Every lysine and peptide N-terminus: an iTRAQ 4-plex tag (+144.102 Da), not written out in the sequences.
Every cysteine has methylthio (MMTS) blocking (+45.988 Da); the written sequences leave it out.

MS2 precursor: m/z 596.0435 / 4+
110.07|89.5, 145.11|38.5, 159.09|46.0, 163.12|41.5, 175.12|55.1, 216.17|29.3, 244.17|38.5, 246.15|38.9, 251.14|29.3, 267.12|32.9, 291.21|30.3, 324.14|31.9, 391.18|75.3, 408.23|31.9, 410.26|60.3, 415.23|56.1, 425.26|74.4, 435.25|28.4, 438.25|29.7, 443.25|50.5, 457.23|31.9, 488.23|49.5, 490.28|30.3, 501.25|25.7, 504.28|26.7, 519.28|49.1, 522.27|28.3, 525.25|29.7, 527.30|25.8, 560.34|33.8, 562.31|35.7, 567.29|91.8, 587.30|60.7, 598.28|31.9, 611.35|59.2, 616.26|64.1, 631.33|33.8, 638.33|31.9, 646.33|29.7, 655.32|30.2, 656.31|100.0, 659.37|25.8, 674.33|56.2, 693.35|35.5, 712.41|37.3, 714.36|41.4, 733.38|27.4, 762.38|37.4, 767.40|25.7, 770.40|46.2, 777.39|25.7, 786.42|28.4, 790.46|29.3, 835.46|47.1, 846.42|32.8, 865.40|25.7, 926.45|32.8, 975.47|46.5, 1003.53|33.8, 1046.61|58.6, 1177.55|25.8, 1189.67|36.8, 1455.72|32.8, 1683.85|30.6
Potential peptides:
1. VGHEMLDTRQDDAGTWHIR (90%)
PTMs: only the fixed ones | Chemical formula: C98[13C]3H157N32[15N]O32S | Precursor mass error: -0.6 ppm | Share of listed intensity explained: 26% | Bonds covered: 7 of 18 | From protein: Sulfurtransferase TusA family protein (DN052_09345, A0A2W1KF26) | Protein's organism: Acidithiobacillus ferrooxidans | Residues the ladder does not order: G2-E4, L6-D7, T8-T15, H17-I18
Labelled peaks: immonium H 110.07, whole tag 145.11, immonium W 159.09, y1 175.12, b1 244.17, y3-NH3 408.23, a3 410.26, y3 425.26, b4 567.29, y4 611.35, b7 926.45, y12 1455.72, y14 1683.85

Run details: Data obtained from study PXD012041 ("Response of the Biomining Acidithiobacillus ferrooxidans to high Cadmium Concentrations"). The sample was taken from Acidithiobacillus ferrooxidans ATCC 53993. The study asks how the biomining acidophile Acidithiobacillus ferrooxidans ATCC 53993 copes with high cadmium concentrations. Cells grown without cadmium, cells adapted to 100 mM CdSO4 and cells given a 60 min shock in 75 mM CdSO4 were compared by iTRAQ 4-plex quantitative proteomics. The three labelled samples were pooled into one mix, which was injected three times as technical replicates. Sample conditions: strain: ATCC 53993; material: cells; itraq mix: control (114), adapted to 100 mM CdSO4 (115), 60 min shock in 75 mM CdSO4 (116). Protease for the digest: trypsin. The experiment used TripleTOF 5600 as its mass spectrometer.